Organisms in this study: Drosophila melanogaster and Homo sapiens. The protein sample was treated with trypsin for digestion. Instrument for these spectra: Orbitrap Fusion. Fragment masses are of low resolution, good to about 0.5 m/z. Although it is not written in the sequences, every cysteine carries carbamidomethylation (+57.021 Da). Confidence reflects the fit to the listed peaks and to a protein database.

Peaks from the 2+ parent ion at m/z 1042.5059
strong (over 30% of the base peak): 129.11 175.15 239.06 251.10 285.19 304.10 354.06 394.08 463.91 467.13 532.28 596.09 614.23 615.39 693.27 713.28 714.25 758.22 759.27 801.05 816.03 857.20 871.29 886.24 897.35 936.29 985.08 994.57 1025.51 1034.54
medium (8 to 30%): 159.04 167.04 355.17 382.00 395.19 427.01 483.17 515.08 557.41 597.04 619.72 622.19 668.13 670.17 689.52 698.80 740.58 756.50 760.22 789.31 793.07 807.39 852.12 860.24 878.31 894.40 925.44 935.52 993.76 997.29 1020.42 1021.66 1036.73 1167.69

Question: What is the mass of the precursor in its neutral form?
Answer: It comes to 2082.997 Da, via (m/z − 1.00728) × 2.

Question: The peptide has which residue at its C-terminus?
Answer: That is arginine (R).

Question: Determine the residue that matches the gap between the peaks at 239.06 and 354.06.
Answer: They sit 115.00 apart, and that matches aspartate (D) (residue mass 115.03).

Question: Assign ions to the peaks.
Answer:
ion	m/z
y1	175.15
y2	304.10
y4	532.28
y6	758.22
y7	871.29
b2	239.06
b3	354.06
b4	467.13
b5	614.23
b6	713.28
y4-NH3	515.08
b8-NH3	897.35
b3 isotope	355.17

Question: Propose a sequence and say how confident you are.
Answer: THDLFVSNQGNLPEIDER
Est. probability: 0.99
Other possibilities: none close

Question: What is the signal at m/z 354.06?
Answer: You are looking at b3 at m/z 354.06, which corresponds to the first 3 residues (THD), charge 1+.

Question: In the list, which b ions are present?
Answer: b2, b3, b4, b5 and b6.